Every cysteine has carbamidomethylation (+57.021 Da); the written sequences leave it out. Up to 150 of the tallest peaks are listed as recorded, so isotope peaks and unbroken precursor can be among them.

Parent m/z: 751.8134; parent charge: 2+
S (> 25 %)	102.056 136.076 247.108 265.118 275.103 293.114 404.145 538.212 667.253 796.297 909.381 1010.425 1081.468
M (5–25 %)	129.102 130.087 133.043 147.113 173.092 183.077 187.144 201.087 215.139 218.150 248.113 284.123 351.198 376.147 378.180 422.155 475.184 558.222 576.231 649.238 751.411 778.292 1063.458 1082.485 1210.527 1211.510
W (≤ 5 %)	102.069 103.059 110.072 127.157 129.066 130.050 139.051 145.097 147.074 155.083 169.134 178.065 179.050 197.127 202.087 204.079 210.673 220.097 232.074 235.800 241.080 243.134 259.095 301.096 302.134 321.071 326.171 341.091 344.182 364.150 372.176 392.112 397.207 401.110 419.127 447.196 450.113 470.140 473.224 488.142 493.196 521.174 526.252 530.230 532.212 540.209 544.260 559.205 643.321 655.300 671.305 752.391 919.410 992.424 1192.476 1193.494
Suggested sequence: EYEATLEECCAK [secure]
Formula: C61H95N15O25S2
Precursor mass error: +3.8 ppm
Organism: Bos taurus
Measured neutral mass: 1501.612 Da
Stretches of unproven order: E1-Y2
Marked peaks:
ion	m/z
a(1)+	102.06
a(1)+ M+1	103.06
y(1)-H2O+	129.10
y(1)-NH3+	130.09
imm. C(cam)	133.04
imm. Y	136.08
internal AT-CO	145.10
y(1)+	147.11
internal AT-H2O	155.08
internal AT	173.09
internal EA-H2O	183.08
internal TL-CO	187.14
internal TL-H2O	197.13
internal EA	201.09
internal CA-CO	204.08
internal TL	215.14
y(2)+	218.15
internal CA	232.07
internal EE-H2O	241.08
internal LE	243.13
internal EE	259.10
a(2)+	265.12
b(2)-H2O+	275.10
internal EAT-H2O	284.12
b(2)+	293.11
internal EAT	302.13
internal CC	321.07
internal TLE-H2O	326.17
internal TLE	344.18
internal YEA	364.15
internal LEE	372.18
y(3)+	378.18
b(3)-H2O+	404.15
b(3)+	422.16
internal ECC	450.11
internal TLEE	473.22
b(4)-H2O+	475.18
b(4)+	493.20
y(4)+	538.21
b(5)-H2O+	576.23
y(5)-H2O+	649.24
y(5)+	667.25
y(6)-H2O+	778.29
y(6)+	796.30
y(7)+	909.38
y(8)-H2O+	992.42
y(8)+	1010.43
y(9)-H2O+	1063.46
y(9)+	1081.47
y(10)-NH3+	1193.49

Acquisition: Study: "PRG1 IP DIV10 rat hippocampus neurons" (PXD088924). Sampled organism(s): Rattus norvegicus. Sample conditions: material: primary hippocampal neurons, immunoprecipitate; time: 10 days in vitro. Proteins were proteolysed with trypsin. Instrument for these spectra: Q Exactive HF-X. Processing: isotope clusters collapsed and converted to charge 1; other peaks left as measured.